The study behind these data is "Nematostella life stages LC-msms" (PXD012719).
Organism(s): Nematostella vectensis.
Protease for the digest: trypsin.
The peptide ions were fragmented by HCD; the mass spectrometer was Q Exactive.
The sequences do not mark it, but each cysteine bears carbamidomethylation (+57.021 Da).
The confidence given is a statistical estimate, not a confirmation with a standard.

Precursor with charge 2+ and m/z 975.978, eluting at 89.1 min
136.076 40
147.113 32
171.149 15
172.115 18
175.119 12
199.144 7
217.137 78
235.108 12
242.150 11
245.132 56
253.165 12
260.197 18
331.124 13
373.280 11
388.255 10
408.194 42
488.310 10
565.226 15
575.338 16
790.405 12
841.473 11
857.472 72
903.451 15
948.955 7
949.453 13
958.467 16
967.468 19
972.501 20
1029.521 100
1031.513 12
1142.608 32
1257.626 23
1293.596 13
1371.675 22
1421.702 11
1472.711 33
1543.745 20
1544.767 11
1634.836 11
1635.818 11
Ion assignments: 1029.52: y10 | 217.14: a2 | 857.47: y8 | 245.13: b2 | 408.19: b3 | 136.08: immonium Y | 1472.71: y14 | 147.11: y1 | 1142.61: y11 | 1257.63: y12 | 1371.68: y13 | 1543.75: y15 | 972.50: y9 | 967.47: precursor-17(2+) | 260.20: y2 | 575.34: y5 | 331.12: int(TND) | 235.11: int(YA) | 373.28: y3 | 488.31: y4
Peptide: MIYATNDIGDGPQSDIIK - firm
PTMs: none
Share of listed intensity explained: 74%
Bonds covered: 14 of 17
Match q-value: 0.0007
Organism: Nematostella vectensis
Specificity: one end was not made by the enzyme
Order not shown by the fragments: M1-I2, G11-Q13